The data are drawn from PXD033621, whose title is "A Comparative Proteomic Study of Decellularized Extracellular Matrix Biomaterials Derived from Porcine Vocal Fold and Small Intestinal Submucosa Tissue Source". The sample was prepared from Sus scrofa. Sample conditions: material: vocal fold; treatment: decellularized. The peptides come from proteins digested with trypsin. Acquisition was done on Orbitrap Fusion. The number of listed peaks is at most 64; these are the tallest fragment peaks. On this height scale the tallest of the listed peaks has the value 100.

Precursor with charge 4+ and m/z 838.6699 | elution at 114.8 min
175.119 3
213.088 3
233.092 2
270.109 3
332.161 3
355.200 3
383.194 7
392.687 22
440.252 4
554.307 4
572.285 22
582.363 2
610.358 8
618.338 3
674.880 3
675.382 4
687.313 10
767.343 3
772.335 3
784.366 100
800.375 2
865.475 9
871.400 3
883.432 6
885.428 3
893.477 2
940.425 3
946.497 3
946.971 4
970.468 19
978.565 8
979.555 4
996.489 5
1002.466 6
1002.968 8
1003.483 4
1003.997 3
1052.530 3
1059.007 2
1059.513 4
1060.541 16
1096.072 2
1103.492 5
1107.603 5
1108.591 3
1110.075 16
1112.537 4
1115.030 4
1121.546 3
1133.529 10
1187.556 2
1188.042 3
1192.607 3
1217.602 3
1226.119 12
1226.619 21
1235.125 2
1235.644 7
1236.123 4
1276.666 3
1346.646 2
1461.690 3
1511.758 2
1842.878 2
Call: KVPDGLPSALEQLYLEHN(deam)NVYSVPDSYFR 75%; alternatively KVPDGLPSALEQLYLEHNN(deam)VYSVPDSYFR 10%
The peaks do not settle the modification site.
Observed mass: 3350.650 Da
Ion assignments for the leading candidate: 784.366 (y6); 392.687 (y6²⁺); 572.285 (y4); 1226.619 (b22-NH3²⁺); 970.468 (y8); 1060.541 (b19²⁺); 1110.075 (b20²⁺); 1226.119 (b22-H2O²⁺); 687.313 (y5); 1133.529 (y9); 865.475 (b9); 610.358 (b6); 978.565 (b10); 1002.968 (y16²⁺ iso1); 383.194 (int(PDGL)); 883.432 (y7); 1002.466 (y16²⁺); 1107.603 (b11); 554.307 (b11²⁺); 675.382 (b13²⁺ iso1); 1059.513 (y17²⁺ iso1); 440.252 (b4); 618.338 (b12²⁺); 674.880 (b13²⁺); 355.200 (int(GLPS)); 767.343 (y6-NH3); 213.088 (int(PD)); 270.109 (int(PDG)); 175.119 (y1); 1187.556 (y19²⁺); 1059.007 (y17²⁺); 582.363 (a6); 1346.646 (y11); 1235.125 (b22²⁺)